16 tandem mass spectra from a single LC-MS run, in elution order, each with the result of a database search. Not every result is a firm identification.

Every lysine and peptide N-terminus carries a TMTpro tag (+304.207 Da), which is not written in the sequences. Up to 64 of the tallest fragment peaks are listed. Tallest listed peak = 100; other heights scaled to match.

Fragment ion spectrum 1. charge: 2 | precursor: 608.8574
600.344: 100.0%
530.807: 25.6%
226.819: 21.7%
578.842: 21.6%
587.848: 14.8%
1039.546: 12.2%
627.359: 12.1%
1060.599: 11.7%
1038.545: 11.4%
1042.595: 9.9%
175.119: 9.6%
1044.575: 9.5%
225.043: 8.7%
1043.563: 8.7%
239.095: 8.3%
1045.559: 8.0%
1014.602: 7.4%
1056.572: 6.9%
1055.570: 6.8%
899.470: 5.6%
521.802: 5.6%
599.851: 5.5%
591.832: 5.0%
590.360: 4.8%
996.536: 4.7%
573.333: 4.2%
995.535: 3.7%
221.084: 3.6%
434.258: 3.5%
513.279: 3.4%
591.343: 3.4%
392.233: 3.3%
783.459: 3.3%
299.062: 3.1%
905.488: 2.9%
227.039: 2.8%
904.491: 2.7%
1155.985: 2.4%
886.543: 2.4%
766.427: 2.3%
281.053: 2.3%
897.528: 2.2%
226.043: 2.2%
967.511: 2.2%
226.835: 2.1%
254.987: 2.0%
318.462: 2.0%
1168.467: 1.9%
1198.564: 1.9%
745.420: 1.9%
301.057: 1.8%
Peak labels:
175.119,y1
627.359,y5
783.459,y6
392.233,y6^2
434.258,b1
590.360,b2
1042.595,b6
521.802,b6^2
513.279,y4-NH3
766.427,y6-NH3
573.333,b2-NH3
1014.602,a6
599.851,precursor-H2O^2
600.344,precursor-NH3^2
Top candidate: ERPNIQR, 35%

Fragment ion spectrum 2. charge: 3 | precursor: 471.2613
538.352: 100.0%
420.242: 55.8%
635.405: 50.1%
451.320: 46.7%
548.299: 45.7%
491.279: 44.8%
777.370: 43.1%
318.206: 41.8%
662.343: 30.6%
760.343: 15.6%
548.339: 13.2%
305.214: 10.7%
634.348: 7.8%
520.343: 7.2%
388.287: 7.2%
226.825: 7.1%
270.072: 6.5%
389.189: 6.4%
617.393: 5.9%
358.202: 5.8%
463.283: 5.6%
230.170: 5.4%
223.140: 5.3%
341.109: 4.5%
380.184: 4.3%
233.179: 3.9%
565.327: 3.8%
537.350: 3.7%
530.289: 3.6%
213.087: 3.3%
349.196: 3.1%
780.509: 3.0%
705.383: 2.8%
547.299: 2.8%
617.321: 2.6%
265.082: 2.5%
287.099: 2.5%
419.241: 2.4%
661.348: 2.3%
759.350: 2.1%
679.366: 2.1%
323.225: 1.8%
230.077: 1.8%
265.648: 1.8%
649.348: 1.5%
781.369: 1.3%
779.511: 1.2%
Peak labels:
451.320,y1
538.352,y2
635.405,y3
318.206,y3^2
420.242,b1
491.279,b2
548.299,b3
662.343,b4
777.370,b5
520.343,y2-H2O
617.393,y3-H2O
530.289,b3-H2O
760.343,b5-NH3
463.283,a2
634.348,a4
213.087,int(DP)
230.077,int(ND)
287.099,int(GND)
305.214,tag ion
Top candidate: DAGNDPSK, 99%
Bond coverage: 7 of 7; Protein: Dienelactone hydrolase family protein (Bd0982, Q6MP81)

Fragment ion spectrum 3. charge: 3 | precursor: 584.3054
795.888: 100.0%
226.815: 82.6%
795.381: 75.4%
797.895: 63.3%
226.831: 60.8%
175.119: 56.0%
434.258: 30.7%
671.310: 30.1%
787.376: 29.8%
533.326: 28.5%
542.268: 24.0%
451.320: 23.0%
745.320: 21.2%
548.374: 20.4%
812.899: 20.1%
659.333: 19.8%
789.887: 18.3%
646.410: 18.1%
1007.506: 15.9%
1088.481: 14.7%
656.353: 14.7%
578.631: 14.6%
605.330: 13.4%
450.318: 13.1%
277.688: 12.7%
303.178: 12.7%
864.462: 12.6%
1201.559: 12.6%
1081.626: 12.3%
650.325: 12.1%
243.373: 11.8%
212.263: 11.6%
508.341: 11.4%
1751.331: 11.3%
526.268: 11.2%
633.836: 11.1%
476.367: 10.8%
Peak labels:
175.119,y1
542.268,y4
671.310,y5
659.333,y10^2
434.258,b1
533.326,b2
646.410,b3
605.330,b7^2
1088.481,y8-NH3
1201.559,y9-NH3
650.325,y10-H2O^2
578.631,precursor-NH3^3
Top candidate: EVLYRDETHER, 99%
Bond coverage: 6 of 10; Protein: Transcription-repair-coupling factor (mfd, Q6MGN1)

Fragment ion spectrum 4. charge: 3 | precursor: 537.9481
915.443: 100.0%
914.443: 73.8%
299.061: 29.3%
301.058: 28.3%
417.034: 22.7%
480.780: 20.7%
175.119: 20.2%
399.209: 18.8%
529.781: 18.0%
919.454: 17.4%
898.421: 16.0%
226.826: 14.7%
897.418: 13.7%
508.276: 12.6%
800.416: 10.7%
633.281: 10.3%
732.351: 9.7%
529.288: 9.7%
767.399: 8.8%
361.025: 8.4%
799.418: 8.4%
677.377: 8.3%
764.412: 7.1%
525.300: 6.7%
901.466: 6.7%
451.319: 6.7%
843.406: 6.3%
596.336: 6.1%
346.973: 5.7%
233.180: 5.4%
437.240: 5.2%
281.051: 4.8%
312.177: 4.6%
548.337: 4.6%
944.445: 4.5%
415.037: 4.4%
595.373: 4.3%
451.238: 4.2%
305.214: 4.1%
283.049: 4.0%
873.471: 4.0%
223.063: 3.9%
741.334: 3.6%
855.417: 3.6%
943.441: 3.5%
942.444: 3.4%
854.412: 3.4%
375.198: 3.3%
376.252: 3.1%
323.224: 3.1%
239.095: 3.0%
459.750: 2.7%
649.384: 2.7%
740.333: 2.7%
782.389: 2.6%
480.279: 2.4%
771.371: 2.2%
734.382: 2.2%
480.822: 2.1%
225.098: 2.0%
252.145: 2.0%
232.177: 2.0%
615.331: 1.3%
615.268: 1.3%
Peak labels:
175.119,y1
375.198,y3
633.281,y5
732.351,y6
525.300,b2
596.336,b3
767.399,b5
615.268,y5-H2O
305.214,tag ion
Top candidate: GYANGLVEEAER, 90%
Bond coverage: 7 of 11; Protein: Uncharacterized protein (Bd2386, Q6MKK2)

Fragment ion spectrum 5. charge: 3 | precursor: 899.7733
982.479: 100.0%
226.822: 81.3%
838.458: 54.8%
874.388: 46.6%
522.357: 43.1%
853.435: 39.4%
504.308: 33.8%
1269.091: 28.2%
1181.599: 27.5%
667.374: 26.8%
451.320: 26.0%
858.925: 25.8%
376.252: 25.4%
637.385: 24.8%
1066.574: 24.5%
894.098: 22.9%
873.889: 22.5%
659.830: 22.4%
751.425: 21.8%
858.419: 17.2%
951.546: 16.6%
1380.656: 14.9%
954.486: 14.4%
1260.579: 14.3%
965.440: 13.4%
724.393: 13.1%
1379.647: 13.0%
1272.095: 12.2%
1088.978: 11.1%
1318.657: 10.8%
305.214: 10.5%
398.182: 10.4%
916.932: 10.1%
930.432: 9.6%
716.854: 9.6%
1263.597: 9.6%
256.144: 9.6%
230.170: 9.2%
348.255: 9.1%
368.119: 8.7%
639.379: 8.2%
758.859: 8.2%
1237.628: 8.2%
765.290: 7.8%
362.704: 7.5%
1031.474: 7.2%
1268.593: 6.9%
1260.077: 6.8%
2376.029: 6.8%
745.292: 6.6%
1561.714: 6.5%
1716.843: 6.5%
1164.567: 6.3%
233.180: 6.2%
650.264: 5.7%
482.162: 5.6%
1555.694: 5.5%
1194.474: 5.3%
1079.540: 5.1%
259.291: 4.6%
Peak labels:
451.320,y1
522.357,y2
637.385,y3
751.425,y4
838.458,y5
951.546,y6
1066.574,y7
1181.599,y8
1318.657,y9
659.830,y9^2
716.854,y10^2
858.419,y12^2
376.252,b1
504.308,b2
667.374,b3
724.393,b4
853.435,b5
982.479,b6
1079.540,b7
1379.647,b9
758.859,b10^2
873.889,b12^2
930.432,b13^2
1164.567,y8-NH3
348.255,a1
639.379,a3
954.486,a6
894.098,precursor-NH3^3
368.119,int(HDD)
398.182,int(PWN)
482.162,int(NHDD)
650.264,int(PWNHD)
765.290,int(PWNHDD)
305.214,tag ion
858.925,y12^2 iso1
874.388,b12^2 iso1
1380.656,b9 iso1
Top candidate: AQYGEEPWNHDDLSNDAK, 99%
Bond coverage: 17 of 17; Protein: Poly(A) polymerase (pcnB, Q6MHS6)

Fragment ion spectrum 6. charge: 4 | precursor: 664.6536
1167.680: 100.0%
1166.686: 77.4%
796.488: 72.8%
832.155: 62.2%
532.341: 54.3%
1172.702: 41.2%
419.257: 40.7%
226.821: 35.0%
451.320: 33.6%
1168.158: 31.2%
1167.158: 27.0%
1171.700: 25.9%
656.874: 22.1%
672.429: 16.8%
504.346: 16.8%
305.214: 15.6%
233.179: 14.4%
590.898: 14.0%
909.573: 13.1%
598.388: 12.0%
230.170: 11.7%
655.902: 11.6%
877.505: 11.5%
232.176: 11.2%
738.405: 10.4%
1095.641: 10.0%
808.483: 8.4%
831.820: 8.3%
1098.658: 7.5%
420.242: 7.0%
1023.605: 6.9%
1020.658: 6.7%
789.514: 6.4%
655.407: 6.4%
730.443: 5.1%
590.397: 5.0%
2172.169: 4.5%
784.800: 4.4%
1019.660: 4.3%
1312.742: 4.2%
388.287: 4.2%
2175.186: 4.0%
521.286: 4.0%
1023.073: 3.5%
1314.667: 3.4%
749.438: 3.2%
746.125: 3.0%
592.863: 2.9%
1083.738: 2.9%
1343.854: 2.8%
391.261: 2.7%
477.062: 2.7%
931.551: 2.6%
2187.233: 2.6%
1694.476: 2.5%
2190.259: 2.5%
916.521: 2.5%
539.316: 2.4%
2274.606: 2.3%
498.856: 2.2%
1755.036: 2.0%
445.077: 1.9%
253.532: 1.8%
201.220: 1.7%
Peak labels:
451.320,y1
498.856,y3^2
1083.738,y4
590.898,y5^2
1343.854,y6
672.429,y6^2
746.125,y11^3
420.242,b1
521.286,b2
1312.742,b6
656.874,b6^2
738.405,b7^2
305.214,tag ion
Top candidate: DTLMKDYPSLKK, 90%
Bond coverage: 7 of 11; Protein: Pyruvate dehydrogenase E1 component (ace, Q6MQR6)

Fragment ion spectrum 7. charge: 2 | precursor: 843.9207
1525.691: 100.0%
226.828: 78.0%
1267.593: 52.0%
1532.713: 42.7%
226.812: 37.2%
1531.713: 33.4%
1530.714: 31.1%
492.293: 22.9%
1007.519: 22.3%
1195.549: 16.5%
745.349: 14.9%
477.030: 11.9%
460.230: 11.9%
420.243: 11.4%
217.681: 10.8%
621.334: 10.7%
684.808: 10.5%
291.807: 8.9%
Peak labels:
492.293,y4
621.334,y5
1007.519,y9
1267.593,y11
420.243,b1
1195.549,b8
Top candidate: DMEGTVEEIGFR, 90%
Bond coverage: 4 of 11; Protein: Mechanosensitive ion channel protein MscS (Bd2695, Q6MJS4)

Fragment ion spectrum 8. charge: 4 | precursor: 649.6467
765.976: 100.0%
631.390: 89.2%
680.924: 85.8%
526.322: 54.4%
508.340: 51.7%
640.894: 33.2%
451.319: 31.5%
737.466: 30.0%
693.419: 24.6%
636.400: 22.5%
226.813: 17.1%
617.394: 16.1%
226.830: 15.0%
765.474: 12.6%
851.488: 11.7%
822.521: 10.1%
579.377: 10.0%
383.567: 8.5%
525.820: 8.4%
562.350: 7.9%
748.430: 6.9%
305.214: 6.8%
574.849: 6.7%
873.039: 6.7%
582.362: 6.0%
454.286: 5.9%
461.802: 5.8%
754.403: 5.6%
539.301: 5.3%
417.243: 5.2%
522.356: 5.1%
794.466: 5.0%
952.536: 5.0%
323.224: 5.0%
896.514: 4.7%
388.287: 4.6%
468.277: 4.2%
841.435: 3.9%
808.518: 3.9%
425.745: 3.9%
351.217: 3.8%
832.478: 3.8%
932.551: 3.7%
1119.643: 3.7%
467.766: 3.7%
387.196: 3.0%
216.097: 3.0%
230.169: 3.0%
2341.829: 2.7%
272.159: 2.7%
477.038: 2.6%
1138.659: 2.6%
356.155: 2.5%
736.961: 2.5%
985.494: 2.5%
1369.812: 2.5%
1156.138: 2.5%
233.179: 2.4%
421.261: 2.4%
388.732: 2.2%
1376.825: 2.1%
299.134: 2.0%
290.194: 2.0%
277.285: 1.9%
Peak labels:
451.319,y1
508.340,y2
579.377,y3
290.194,y3^2
636.400,y4
693.419,y5
794.466,y6
851.488,y7
952.536,y8
461.802,b3^2
526.322,b4^2
574.849,b5^2
631.390,b6^2
680.924,b7^2
737.466,b8^2
765.976,b9^2
822.521,b10^2
873.039,b11^2
562.350,y3-NH3
388.732,y6-H2O^2
417.243,y7-H2O^2
467.766,y8-H2O^2
216.097,int(GTG)
272.159,int(GIT)
305.214,tag ion
Top candidate: ANKEPLVLGITGTGGAGK, 99%
Bond coverage: 15 of 17; Protein: Fused isobutyryl-CoA mutase (icmF, Q6MLZ8)

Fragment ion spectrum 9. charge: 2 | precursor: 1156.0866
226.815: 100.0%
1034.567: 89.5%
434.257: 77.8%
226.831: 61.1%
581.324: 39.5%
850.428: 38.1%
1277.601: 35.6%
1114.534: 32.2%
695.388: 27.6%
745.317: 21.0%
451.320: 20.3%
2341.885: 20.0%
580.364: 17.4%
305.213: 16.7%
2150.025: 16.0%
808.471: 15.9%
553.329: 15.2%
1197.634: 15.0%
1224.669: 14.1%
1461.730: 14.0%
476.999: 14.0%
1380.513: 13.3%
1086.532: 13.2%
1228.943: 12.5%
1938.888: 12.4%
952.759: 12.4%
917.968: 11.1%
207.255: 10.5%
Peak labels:
451.320,y1
580.364,y2
695.388,y3
808.471,y4
1034.567,y6
1197.634,y7
1461.730,y9
434.257,b1
581.324,b2
850.428,b5
1114.534,b7
1277.601,b8
553.329,a2
305.213,tag ion
Top candidate: EFPGDTYYPEIDEK, 99%
Bond coverage: 9 of 13; Protein: Dihydrofolate reductase (folA, Q6MID1)

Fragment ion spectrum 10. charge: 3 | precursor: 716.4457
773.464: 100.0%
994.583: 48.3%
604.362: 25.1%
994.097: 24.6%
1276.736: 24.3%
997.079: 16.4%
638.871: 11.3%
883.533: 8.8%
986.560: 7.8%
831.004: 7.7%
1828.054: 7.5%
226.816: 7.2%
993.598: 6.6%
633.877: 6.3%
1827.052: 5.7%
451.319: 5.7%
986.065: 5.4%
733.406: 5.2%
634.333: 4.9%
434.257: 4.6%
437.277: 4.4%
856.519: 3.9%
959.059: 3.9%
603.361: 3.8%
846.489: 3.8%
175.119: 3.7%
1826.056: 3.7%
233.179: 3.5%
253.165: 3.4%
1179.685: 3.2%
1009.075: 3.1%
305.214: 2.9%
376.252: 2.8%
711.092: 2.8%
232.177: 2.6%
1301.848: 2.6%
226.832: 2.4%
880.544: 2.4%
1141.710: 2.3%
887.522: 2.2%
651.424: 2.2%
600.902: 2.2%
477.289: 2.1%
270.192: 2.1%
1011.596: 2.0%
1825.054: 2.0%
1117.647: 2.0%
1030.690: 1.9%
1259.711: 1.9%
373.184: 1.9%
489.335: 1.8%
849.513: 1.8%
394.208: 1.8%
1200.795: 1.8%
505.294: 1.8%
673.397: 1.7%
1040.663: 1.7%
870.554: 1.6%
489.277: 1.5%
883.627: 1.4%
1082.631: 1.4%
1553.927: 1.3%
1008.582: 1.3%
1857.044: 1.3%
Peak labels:
451.319,y1
883.627,y2
1030.690,y3
1200.795,y5
600.902,y5^2
1301.848,y6
651.424,y6^2
434.257,b1
505.294,b2
634.333,b3
733.406,b4
846.489,b5
1117.647,b8
305.214,tag ion
Top candidate: EAEVITGIFKK, 90%
Bond coverage: 9 of 10; Protein: YkuD domain-containing protein (Bd1176, Q6MNR2)
Probably mixed in: ALDIRPPAQPLALVSGAR, charge 3, m/z 717.10; its peaks: y1 175.119, y5 489.277, b2 489.335, b3 604.362, y7 673.397, y9 883.533, y10 1011.596, y11 1082.631, y12 1179.685, y13 1276.736

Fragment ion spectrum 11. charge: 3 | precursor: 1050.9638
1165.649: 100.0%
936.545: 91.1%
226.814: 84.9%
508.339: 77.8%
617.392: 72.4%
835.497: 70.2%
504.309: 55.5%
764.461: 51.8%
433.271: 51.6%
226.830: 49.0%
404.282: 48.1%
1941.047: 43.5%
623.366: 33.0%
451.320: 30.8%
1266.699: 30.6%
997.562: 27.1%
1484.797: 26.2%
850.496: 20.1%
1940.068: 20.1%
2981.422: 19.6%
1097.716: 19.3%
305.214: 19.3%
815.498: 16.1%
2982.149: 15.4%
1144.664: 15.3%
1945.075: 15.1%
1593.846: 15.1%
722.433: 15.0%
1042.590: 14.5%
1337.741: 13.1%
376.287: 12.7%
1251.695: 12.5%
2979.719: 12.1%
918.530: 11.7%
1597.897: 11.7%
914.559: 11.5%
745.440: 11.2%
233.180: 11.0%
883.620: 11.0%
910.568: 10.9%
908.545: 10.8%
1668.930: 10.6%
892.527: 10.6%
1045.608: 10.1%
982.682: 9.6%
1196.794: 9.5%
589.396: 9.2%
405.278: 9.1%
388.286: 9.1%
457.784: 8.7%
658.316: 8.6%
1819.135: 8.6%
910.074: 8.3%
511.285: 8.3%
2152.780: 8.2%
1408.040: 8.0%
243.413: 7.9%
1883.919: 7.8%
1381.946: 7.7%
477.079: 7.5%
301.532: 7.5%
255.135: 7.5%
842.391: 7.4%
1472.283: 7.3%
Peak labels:
451.320,y1
883.620,y2
982.682,y3
1097.716,y4
1196.794,y5
1819.135,y11
910.074,y11^2
404.282,b1
815.498,b6
914.559,b7
1045.608,b8
1144.664,b9
376.287,a1
305.214,tag ion
910.568,y11^2 iso1
Top candidate: VPVSGAVMVSTPQNVALVDVKK, 90%
Bond coverage: 11 of 21; Protein: Iron-sulfur cluster carrier protein (mrp, Q6MNU8)
Probably mixed in: QAIFATPAFQVDGK, charge 2, m/z 1051.10; its peaks: b2 504.309, y2 508.339, b3 617.392, y3 623.366, y4 722.433, b4 764.461, b5 835.497, y5 850.496, b6 936.545, y6 997.562, y8 1165.649, y9 1266.699, y10 1337.741, y11 1484.797, y12 1597.897, y13 1668.930

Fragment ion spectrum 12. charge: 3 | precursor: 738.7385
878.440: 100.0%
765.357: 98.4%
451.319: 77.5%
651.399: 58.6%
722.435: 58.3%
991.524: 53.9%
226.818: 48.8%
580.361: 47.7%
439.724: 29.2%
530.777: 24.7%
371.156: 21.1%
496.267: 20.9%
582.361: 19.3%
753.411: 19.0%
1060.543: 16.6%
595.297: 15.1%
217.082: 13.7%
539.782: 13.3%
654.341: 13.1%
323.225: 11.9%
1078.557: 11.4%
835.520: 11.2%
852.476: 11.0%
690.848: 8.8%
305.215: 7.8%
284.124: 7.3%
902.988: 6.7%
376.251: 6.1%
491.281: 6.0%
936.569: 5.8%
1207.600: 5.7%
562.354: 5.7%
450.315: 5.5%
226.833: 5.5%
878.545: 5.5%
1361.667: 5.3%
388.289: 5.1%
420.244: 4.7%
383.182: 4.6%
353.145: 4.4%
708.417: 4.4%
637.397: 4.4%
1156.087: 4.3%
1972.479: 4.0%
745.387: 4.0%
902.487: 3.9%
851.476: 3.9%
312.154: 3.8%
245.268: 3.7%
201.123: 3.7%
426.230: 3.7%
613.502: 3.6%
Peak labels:
451.319,y1
580.361,y2
651.399,y3
722.435,y4
835.520,y5
936.569,y6
420.244,b1
765.357,b4
878.440,b5
991.524,b6
1078.557,b7
1207.600,b8
562.354,y2-H2O
1060.543,b7-H2O
1361.667,b10-H2O
201.123,int(IS)
217.082,int(SE)
305.215,tag ion
Top candidate: DTEDIISEATLAAEK, 99%
Bond coverage: 12 of 14; Protein: Large Ala/Glu-rich protein (Bd1169, Q6MNR9)

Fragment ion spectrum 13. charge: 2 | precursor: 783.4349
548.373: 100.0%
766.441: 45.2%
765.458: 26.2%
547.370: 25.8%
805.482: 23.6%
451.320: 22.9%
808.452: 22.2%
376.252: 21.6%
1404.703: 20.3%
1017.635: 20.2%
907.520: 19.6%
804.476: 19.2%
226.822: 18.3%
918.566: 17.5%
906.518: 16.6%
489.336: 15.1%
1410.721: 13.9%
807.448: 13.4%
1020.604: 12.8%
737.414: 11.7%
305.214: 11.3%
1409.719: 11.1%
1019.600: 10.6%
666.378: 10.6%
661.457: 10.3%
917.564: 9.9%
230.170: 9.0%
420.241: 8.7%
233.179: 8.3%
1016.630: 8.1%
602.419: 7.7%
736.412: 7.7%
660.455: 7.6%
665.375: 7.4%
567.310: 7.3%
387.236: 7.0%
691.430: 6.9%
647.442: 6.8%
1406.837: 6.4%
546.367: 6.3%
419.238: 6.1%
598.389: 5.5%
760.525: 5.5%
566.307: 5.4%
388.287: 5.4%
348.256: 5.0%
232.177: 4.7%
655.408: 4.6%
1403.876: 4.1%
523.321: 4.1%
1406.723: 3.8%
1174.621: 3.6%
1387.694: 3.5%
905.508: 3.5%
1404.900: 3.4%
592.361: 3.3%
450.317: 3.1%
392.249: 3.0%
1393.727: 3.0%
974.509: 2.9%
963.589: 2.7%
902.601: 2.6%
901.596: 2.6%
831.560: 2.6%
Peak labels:
974.509,y7
1174.621,y9
392.249,b1
592.361,b3
691.430,b4
305.214,tag ion
Top candidate: SSIVLYNYFR, 90%
Bond coverage: 3 of 9; Protein: Maleylacetoacetate isomerase / glutathione S-transferase (maiA, Q6MR10)
Probably mixed in: AILSDIVPK, charge 2, m/z 782.50; its peaks: y1 451.320, b2 489.336, y2 548.373, b3 602.419, y3 647.442, y4 760.525, b5 804.476, b6 917.564, b7 1016.630

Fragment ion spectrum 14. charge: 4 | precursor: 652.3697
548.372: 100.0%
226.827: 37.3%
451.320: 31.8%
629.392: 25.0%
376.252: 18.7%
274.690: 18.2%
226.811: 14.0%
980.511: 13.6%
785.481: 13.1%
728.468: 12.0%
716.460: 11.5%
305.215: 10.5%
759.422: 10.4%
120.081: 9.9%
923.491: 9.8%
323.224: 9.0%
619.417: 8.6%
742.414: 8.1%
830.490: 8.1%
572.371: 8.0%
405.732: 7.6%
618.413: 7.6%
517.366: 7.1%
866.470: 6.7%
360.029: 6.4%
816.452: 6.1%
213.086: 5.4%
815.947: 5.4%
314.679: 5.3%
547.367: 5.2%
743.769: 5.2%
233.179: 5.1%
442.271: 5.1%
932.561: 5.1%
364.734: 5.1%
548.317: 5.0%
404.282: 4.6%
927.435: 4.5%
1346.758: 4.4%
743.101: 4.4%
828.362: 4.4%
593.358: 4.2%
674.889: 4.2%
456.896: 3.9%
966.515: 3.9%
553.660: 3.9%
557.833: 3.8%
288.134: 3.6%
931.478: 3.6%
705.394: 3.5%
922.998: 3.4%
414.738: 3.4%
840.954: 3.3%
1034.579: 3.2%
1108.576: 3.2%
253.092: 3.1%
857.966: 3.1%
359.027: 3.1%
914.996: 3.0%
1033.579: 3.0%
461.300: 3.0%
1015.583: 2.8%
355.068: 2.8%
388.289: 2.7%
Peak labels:
451.320,y1
548.372,y2
274.690,y2^2
376.252,b1
572.371,b3
629.392,b4
785.481,b6
1346.758,b11
742.414,b12^2
815.947,b13^2
866.470,b14^2
923.491,b15^2
980.511,b16^2
1015.583,b8-H2O
253.092,int(DH)
120.081,imm(F)
305.215,tag ion
816.452,b13^2 iso1
Top candidate: APVGVGFTVVDHFTNNVPK, 99%
Bond coverage: 12 of 18; Protein: 4-hydroxyphenylpyruvate dioxygenase (Bd3543, Q6MHJ8)

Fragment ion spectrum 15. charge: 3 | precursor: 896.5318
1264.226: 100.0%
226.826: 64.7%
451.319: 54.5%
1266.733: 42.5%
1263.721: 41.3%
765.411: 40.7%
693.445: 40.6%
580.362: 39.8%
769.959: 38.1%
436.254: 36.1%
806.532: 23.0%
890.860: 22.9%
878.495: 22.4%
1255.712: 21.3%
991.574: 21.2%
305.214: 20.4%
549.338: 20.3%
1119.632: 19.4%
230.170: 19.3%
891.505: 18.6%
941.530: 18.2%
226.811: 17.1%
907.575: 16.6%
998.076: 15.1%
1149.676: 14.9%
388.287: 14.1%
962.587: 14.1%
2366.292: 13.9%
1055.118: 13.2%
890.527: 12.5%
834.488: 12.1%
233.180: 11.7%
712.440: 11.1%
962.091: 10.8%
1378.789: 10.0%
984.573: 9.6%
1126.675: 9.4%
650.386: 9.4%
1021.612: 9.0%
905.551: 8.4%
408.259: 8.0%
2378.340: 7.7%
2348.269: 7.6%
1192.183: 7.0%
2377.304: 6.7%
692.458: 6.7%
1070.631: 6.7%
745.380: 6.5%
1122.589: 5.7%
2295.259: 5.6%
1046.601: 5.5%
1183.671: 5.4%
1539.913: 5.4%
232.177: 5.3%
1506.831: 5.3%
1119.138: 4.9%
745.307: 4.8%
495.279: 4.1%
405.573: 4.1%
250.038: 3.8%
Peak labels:
451.319,y1
580.362,y2
693.445,y3
806.532,y4
907.575,y5
1021.612,y6
1149.676,y7
905.551,y10^2
962.091,y11^2
1126.675,y14^2
436.254,b1
549.338,b2
650.386,b3
765.411,b4
878.495,b5
991.574,b6
712.440,b7^2
769.959,b8^2
941.530,b11^2
998.076,b12^2
1119.138,b14^2
408.259,a1
890.527,precursor-H2O^3
890.860,precursor-NH3^3
305.214,tag ion
962.587,y11^2 iso1
Top candidate: MITDLLKDQNTLLEK, 99%
Bond coverage: 14 of 14; Protein: histidine kinase (Bd1657, Q6MMH4)

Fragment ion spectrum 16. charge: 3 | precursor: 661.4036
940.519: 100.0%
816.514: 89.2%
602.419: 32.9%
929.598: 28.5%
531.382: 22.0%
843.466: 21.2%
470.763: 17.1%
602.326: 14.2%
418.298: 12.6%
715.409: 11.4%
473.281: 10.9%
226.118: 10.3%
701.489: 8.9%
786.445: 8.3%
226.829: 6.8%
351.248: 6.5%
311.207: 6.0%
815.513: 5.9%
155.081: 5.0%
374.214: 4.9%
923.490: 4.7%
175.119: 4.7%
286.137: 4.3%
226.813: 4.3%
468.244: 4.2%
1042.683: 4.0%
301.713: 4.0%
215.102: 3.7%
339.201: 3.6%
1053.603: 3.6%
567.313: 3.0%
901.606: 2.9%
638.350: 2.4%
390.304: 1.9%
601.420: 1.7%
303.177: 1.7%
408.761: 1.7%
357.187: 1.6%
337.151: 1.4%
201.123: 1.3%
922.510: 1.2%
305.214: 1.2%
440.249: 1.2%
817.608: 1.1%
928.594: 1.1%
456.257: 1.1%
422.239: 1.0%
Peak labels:
175.119,y1
303.177,y2
374.214,y3
473.281,y4
602.326,y5
715.409,y6
786.445,y7
843.466,y8
422.239,y8^2
940.519,y9
470.763,y9^2
1053.603,y10
418.298,b1
531.382,b2
602.419,b3
701.489,b4
816.514,b5
929.598,b6
1042.683,b7
357.187,y3-NH3
456.257,y4-NH3
922.510,y9-H2O
923.490,y9-NH3
390.304,a1
901.606,a6
155.081,int(PG)
215.102,int(VD)
226.118,int(PGA)
286.137,int(AVD)
339.201,int(LPGA)
468.244,int(PGAIE)
567.313,int(PGAIEV)
305.214,tag ion
Top candidate: LIAVDLLPGAIEVAQR, 99%
Bond coverage: 15 of 15; Protein: Release factor glutamine methyltransferase (hemK, Q6MRK8)

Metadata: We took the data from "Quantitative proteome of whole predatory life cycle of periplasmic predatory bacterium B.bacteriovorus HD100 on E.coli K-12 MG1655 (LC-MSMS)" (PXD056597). The material is from Bdellovibrio bacteriovorus HD100. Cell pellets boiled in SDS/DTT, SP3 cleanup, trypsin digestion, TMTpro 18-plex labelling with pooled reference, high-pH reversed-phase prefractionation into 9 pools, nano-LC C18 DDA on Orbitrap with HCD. Sample conditions: strain: HD100 and K-12 MG1655; material: cell pellet; genotype: wild type; medium: Ca/HEPES buffer. enzyme=trypsin. These spectra were measured on Orbitrap Fusion Lumos.